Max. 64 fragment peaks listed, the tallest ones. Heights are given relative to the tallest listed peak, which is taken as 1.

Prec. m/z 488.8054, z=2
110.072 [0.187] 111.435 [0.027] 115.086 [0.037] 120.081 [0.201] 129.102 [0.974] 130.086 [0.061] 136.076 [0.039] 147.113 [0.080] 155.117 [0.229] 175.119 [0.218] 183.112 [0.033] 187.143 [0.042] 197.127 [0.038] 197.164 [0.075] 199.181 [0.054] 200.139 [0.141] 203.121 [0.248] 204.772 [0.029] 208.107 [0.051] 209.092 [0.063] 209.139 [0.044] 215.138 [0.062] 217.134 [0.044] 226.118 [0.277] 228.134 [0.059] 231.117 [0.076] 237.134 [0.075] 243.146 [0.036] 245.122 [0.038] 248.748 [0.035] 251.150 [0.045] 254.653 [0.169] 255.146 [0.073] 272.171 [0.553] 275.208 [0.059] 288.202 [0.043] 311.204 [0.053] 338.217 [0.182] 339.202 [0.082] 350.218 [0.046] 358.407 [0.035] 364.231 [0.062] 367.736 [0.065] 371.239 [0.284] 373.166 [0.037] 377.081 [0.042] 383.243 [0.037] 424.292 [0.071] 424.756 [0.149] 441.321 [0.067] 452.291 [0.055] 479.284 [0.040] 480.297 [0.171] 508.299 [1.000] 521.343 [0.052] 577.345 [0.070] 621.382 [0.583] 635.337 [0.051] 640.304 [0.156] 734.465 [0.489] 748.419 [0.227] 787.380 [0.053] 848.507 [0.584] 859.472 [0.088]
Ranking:
1) KNLIHVPR	99%
Modifications: none | Calculated monoisotopic mass: 975.5978 Da | Error: -1.6 ppm | Share of listed intensity explained: 61% | Order taken from the database: none
Peak labels: 110.072 is Imm-H, 175.119 is y1, 197.127 is int(VP), 200.139 is int(NL-28), 209.139 is int(HV-28), 226.118 is b2-17, 228.134 is int(NL), 237.134 is int(HV), 243.146 is b2, 251.150 is int(IH), 254.653 is y4^2, 255.146 is y2-17, 272.171 is y2, 338.217 is b3-18, 339.202 is b3-17, 350.218 is int(IHV), 364.231 is int(LIH), 367.736 is y6^2, 371.239 is y3, 424.756 is y7^2, 452.291 is b4-17, 480.297 is precursor-17^2, 508.299 is y4, 621.382 is y5, 734.465 is y6, 848.507 is y7

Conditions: The biological source of the sample is Homo sapiens. Fragment ions were generated by HCD.